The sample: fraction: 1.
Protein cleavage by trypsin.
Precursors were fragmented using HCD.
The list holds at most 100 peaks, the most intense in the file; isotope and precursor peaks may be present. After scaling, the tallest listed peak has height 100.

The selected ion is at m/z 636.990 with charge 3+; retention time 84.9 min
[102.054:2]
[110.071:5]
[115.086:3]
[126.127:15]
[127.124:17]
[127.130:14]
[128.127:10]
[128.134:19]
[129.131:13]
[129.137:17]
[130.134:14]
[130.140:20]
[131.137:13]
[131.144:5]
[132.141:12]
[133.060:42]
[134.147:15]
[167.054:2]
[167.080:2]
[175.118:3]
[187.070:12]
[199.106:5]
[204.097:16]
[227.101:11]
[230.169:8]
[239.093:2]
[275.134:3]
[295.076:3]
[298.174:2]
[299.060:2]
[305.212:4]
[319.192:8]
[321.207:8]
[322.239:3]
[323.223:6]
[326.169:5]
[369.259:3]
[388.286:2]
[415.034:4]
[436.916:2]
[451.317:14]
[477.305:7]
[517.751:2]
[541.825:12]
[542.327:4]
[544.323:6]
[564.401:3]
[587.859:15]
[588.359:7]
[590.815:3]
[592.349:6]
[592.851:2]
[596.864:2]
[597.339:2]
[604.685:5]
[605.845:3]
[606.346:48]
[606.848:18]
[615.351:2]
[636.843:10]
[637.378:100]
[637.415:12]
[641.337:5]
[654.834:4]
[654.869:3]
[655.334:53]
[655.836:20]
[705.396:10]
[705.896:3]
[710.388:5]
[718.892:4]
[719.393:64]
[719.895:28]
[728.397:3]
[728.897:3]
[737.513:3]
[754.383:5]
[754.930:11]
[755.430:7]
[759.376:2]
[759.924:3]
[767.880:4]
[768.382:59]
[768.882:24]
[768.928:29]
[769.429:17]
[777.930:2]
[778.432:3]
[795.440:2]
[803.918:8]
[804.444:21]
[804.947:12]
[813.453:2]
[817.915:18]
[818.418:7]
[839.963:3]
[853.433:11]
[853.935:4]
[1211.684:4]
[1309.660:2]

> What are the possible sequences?
(+304.21)-K(+304.21)FS(+79.97)EEPEVAAN
Confidence: secure

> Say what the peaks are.
imm(E) 102.05
reporter ion 126.13
reporter ion 127.12
reporter ion 127.13
reporter ion 128.13
reporter ion 128.13
reporter ion 129.13
reporter ion 129.14
reporter ion 130.13
reporter ion 130.14
reporter ion 131.14
reporter ion 131.14
reporter ion 132.14
reporter ion 134.15
y2-NH3 187.07
internal EP-CO 199.11
y2 204.10
internal EP 227.10
y3 275.13
tag ion 305.21
internal PEV 326.17
b1++ 369.26
b3-H3PO4++ 477.31
b4-H3PO4++ 541.83
b4-H3PO4++ iso1 542.33
b4++ 590.82
b5-H3PO4++ 606.35
b5-H3PO4++ iso1 606.85
b6-H3PO4++ 654.87
b5++ 655.33
b5++ iso1 655.84
b7-H3PO4++ 719.39
b7-H3PO4++ iso1 719.90
b1 737.51
b7-H2O++ 759.38
b7++ 768.38
b7++ iso1 768.88
b8-H3PO4++ 768.93
b8-H3PO4++ iso1 769.43
b9-H3PO4++ 804.44
b9-H3PO4++ iso1 804.95
b8++ 817.92
b8++ iso1 818.42
b10-H3PO4++ 839.96
b9++ 853.43
b9++ iso1 853.94
b5-H3PO4 1211.68
b5 1309.66